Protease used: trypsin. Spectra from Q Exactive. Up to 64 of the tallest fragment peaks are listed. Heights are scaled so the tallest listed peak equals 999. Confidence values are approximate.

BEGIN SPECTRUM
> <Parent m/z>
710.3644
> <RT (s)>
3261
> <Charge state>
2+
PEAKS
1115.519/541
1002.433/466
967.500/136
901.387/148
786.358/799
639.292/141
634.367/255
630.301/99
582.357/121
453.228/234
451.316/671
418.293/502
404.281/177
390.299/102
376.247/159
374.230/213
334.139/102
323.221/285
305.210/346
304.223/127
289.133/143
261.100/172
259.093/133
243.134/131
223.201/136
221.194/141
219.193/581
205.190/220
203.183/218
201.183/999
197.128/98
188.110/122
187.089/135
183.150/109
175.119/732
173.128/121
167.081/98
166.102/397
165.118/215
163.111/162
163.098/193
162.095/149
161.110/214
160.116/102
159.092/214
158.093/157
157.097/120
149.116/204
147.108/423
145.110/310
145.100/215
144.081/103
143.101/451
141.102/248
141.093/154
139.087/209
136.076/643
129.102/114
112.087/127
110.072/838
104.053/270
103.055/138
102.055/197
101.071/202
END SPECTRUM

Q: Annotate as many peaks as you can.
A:
786.358  y6
175.119  y1
418.293  b1
1002.433  y8
305.210  intact tag
104.053  M immonium
634.367  b3
453.228  y3
102.055  E immonium
158.093  y1-NH3
901.387  y7
289.133  y2-NH3
639.292  y5
967.500  b6
112.087  R-NH3 immonium
334.139  FGE internal
390.299  a1

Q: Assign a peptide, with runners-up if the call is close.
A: {"(+304.21)-ITDFGEFMR": 0.99}

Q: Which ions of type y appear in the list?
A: y1, y3, y5, y6, y7 and y8.

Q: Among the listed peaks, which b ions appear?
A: b1, b3 and b6.

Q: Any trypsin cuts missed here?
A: Count: 0.

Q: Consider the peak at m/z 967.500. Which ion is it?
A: m/z 967.500: b6, the first 6 residues (ITDFGE), charge 1+.